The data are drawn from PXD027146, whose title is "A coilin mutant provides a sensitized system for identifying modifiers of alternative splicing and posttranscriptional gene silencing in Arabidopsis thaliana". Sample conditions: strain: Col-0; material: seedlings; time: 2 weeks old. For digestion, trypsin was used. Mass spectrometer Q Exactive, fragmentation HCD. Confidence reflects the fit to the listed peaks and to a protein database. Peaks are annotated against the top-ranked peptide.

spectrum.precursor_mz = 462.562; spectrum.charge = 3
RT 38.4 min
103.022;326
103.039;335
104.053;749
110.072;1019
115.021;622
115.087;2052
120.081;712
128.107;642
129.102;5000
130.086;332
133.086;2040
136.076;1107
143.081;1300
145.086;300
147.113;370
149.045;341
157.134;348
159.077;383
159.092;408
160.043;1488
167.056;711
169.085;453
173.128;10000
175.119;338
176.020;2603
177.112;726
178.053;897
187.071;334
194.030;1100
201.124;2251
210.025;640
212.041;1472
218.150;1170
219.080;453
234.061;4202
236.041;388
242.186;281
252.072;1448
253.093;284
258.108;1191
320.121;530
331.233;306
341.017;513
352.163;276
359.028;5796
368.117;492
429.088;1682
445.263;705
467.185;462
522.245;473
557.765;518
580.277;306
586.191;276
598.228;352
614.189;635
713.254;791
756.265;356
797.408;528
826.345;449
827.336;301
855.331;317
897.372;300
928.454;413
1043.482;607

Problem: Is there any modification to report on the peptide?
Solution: No modification to report.

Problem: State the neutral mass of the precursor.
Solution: Neutral mass = 3 × (m/z − 1.00728) = 1384.664 Da.

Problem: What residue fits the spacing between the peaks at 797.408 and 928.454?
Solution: Gap: 131.046 | Match: methionine (M) | Residue mass: 131.040

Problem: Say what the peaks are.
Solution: 218.150 = y_2 +KA; 331.233 = y_3 +L; 797.408 = y_7; 928.454 = y_8 +M; 1043.482 = y_9 +D; 522.245 = y_9(2+); 557.765 = y_10(2+) +A; 201.124 = b_2 +SL; 173.128 = a_2; 258.108 = int AAD; 352.163 = int DHV; 368.117 = int DDH; 467.185 = int DDHV; 104.053 = imm. M; 110.072 = imm. H

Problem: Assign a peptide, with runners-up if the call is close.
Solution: SLAADMDDHVLKA, probability 99%